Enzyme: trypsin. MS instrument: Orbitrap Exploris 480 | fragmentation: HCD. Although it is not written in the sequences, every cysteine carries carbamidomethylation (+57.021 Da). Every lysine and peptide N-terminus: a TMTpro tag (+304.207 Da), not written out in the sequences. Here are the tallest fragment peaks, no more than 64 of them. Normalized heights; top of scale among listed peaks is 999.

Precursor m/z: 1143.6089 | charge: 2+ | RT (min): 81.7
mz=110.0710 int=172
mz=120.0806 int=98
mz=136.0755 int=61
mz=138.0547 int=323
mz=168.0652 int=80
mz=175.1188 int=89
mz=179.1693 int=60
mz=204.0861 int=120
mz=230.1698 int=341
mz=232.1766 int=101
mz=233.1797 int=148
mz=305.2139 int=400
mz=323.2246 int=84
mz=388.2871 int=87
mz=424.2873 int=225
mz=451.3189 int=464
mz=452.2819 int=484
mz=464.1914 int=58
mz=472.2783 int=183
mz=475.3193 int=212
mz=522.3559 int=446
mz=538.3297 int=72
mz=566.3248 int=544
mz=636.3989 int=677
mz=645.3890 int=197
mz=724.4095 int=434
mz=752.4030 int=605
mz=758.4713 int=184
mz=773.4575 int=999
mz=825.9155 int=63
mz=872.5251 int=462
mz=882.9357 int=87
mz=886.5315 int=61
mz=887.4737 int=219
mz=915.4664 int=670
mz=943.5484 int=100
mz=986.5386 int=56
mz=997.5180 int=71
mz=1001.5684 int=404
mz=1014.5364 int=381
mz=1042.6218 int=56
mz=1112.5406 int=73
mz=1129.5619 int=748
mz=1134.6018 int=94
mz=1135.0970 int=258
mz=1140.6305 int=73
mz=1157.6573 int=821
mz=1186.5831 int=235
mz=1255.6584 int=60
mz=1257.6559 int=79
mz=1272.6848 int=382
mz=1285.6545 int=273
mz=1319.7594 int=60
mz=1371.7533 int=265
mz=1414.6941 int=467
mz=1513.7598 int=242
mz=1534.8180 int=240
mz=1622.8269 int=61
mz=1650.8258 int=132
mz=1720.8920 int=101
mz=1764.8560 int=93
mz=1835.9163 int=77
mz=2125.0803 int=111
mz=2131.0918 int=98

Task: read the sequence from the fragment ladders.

Converting the precursor at m/z 1143.6089 (2+) to neutral mass gives 2285.203 Da.

The y ions, taken from the C-terminus, build up from water plus a proton (19.018):
y1 451.3189: +432.3011 = K(+304.21)
y2 522.3559: +71.0370 = A
y3 636.3989: +114.0430 = N
y4 773.4575: +137.0586 = H
y5 872.5251: +99.0676 = V
y6 1001.5684: +129.0433 = E
y ion 1157.6573: +156.0889 = possibly R, or G + V
y ion 1272.6848: +115.0275 = D
y ion 1371.7533: +99.0685 = V
y ion 1534.8180: +163.0647 = Y
y ion 1720.8920: +186.0740 = W
Final y -> MH+: 565.32 = possibly F + N, after taking off the terminal +304.21

b ions, from the N-terminus, starting at a proton (1.007):
b1 452.2819: +451.2746 = F with the terminal +304.21
b2 566.3248: +114.0429 = N
b3 752.4030: +186.0782 = W
b4 915.4664: +163.0634 = Y
b5 1014.5364: +99.0700 = V
b6 1129.5619: +115.0255 = D
b7 1186.5831: +57.0212 = G
b8 1285.6545: +99.0714 = V
b9 1414.6941: +129.0396 = E
b10 1513.7598: +99.0657 = V
b11 1650.8258: +137.0660 = H
b12 1764.8560: +114.0302 = N
Spacing between the final b ion and MH+ minus water: 503.34 = possibly A + K(+304.21)

The matched peptide is FNWYVDGVEVHNAK, calculated mass 2285.209 Da.

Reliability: almost certain
Marked peaks: 110.0710 immonium H | 120.0806 immonium F | 136.0755 immonium Y | 305.2139 intact tag | 424.2873 a1 | 451.3189 y1 | 452.2819 b1 | 464.1914 int. NWY | 522.3559 y2 | 538.3297 a2 | 566.3248 b2 | 636.3989 y3 | 724.4095 a3 | 752.4030 b3 | 773.4575 y4 | 825.9155 b11^2+ | 872.5251 y5 | 882.9357 b12^2+ | 887.4737 a4 | 915.4664 b4 | 986.5386 a5 | 997.5180 b5-17 | 1001.5684 y6 | 1014.5364 b5 | 1112.5406 b6-17 | 1129.5619 b6 | 1134.6018 parent-18^2+ | 1135.0970 parent-17^2+ | 1140.6305 y8-17 | 1157.6573 y8 | 1186.5831 b7 | 1255.6584 y9-17 | 1257.6559 a8 | 1272.6848 y9 | 1285.6545 b8 | 1371.7533 y10 | 1414.6941 b9 | 1513.7598 b10 | 1534.8180 y11 | 1622.8269 a11 | 1650.8258 b11 | 1720.8920 y12 | 1764.8560 b12 | 1835.9163 b13